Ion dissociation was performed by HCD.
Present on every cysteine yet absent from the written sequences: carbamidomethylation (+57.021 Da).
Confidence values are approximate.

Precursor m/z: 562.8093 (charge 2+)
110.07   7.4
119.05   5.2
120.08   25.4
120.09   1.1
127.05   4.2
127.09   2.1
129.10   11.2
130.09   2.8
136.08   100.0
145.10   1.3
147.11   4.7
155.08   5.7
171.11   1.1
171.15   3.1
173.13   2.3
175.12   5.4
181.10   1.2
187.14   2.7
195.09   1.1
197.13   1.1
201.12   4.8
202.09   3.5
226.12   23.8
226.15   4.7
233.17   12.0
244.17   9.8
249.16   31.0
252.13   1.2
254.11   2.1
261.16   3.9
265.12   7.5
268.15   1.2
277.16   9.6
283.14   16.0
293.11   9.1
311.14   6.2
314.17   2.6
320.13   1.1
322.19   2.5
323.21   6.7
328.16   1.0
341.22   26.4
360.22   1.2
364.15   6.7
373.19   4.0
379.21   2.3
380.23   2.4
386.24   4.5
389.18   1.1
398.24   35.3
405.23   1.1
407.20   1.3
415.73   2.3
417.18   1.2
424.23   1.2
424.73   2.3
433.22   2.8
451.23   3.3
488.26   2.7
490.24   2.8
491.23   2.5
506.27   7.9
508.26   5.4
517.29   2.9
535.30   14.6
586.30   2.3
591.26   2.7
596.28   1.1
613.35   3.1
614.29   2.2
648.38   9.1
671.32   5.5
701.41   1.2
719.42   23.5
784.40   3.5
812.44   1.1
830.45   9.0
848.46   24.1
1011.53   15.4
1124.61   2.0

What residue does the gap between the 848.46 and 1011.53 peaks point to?
The match is tyrosine (Y): gap 163.07, residue mass 163.06.

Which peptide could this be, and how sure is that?
LYEALHGPPK [99%]

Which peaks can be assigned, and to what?
* 110.07 = imm(H)
* 127.09 = internal GP-CO
* 129.10 = y1-H2O
* 130.09 = y1-NH3
* 136.08 = imm(Y)
* 147.11 = y1
* 155.08 = internal GP
* 195.09 = internal HG
* 244.17 = y2
* 249.16 = a2
* 252.13 = internal GPP
* 265.12 = internal YE-CO
* 268.15 = y5++
* 277.16 = b2
* 293.11 = internal YE
* 314.17 = internal EAL
* 322.19 = internal ALH
* 323.21 = y3-H2O
* 341.22 = y3
* 360.22 = y7++
* 364.15 = internal YEA
* 380.23 = y4-H2O
* 398.24 = y4
* 405.23 = internal LHGP
* 415.73 = y8-H2O++
* 424.73 = y8++
* 451.23 = internal EALH
* 506.27 = y9++
* 535.30 = y5
* 648.38 = y6
* 719.42 = y7
* 784.40 = b7
* 830.45 = y8-H2O
* 848.46 = y8
* 1011.53 = y9
* 1124.61 = precursor

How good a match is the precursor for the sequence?
With a calculated m/z of 562.8086, the error comes to +1.3 ppm.